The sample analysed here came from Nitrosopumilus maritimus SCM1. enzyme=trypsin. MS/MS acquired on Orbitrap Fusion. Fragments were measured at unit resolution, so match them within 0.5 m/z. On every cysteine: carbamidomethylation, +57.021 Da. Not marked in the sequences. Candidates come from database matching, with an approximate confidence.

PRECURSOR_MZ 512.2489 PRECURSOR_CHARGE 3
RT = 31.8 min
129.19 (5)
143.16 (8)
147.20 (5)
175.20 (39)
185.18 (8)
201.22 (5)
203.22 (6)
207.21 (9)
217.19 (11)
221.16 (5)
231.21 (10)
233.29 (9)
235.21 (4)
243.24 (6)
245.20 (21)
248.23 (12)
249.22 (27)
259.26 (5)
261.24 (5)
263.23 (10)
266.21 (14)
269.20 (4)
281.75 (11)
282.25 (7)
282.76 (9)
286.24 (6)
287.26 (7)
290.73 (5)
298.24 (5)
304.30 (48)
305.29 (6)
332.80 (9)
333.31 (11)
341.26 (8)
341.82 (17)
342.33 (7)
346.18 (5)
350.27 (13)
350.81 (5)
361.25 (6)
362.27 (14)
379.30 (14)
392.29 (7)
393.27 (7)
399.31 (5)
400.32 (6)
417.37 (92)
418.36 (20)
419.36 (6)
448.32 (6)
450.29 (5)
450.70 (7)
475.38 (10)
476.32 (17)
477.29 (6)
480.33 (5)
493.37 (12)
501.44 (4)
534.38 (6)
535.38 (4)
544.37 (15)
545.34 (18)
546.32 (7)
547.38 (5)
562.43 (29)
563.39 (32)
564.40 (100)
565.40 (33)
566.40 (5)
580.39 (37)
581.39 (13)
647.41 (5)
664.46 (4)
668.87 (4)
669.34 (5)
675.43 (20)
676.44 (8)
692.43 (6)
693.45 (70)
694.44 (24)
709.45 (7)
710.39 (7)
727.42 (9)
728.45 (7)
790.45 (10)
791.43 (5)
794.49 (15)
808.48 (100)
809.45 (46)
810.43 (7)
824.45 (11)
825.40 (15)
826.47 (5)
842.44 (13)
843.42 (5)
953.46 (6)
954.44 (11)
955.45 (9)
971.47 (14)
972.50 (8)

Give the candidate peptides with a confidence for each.
QHLNSFDEFLER
P(correct): 99%

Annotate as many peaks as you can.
{"y1": 175.20, "y2": 304.30, "y3": 417.37, "y4": 564.40, "y5": 693.45, "y6": 808.48, "b2": 266.21, "b3": 379.30, "b4": 493.37, "b5": 580.39, "b6": 727.42, "b7": 842.44, "b8": 971.47, "y2-H2O": 286.24, "y2-NH3": 287.26, "y3-H2O": 399.31, "y3-NH3": 400.32, "y5-H2O": 675.43, "y6-H2O": 790.45, "b2-H2O": 248.23, "b2-NH3": 249.22, "b3-H2O": 361.25, "b3-NH3": 362.27, "b4-H2O": 475.38, "b4-NH3": 476.32, "b5-H2O": 562.43, "b6-H2O": 709.45, "b7-H2O": 824.45, "b8-H2O": 953.46, "y3 isotope": 418.36, "y4 isotope": 565.40, "b5 isotope": 581.39, "y5 isotope": 694.44, "y6 isotope": 809.45, "b7 isotope": 843.42, "b8 isotope": 972.50}

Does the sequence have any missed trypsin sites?
None.